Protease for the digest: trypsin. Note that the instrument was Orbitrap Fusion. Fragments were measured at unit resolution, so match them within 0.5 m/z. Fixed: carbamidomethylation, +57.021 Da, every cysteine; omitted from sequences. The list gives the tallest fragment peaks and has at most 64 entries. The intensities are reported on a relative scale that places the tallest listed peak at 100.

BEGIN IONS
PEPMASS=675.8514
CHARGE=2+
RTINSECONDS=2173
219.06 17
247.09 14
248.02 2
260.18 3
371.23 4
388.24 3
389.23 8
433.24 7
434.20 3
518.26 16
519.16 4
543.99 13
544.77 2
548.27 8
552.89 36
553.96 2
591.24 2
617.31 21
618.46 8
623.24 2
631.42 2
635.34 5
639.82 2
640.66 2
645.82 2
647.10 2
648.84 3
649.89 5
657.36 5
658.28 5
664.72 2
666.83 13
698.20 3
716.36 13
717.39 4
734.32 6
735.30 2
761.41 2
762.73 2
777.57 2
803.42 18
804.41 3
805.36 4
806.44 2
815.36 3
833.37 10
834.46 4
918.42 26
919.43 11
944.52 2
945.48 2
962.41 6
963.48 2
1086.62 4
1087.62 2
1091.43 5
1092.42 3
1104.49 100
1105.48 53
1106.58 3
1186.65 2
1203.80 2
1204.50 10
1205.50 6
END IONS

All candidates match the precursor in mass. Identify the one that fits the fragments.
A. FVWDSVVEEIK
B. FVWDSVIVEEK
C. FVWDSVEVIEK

A; FVWDSVVEEIK. b and y ions matched to peaks: 19 for A, 13 for B and 15 for C.

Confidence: very strong, 99%
Matched peaks:
219.06 a2
247.09 b2
260.18 y2
371.23 y3-H2O
389.23 y3
433.24 b3
518.26 y4
519.16 y4 M+1
543.99 y9-H2O^2+
548.27 b4
552.89 y9^2+
617.31 y5
618.46 y5 M+1
635.34 b5
666.83 parent-H2O^2+
716.36 y6
717.39 y6 M+1
734.32 b6
735.30 b6 M+1
803.42 y7
804.41 y7 M+1
805.36 a7
815.36 b7-H2O
833.37 b7
834.46 b7 M+1
918.42 y8
919.43 y8 M+1
944.52 b8-H2O
945.48 b8-H2O M+1
962.41 b8
963.48 b8 M+1
1086.62 y9-H2O
1087.62 y9-H2O M+1
1091.43 b9
1092.42 b9 M+1
1104.49 y9
1105.48 y9 M+1
1204.50 b10
1205.50 b10 M+1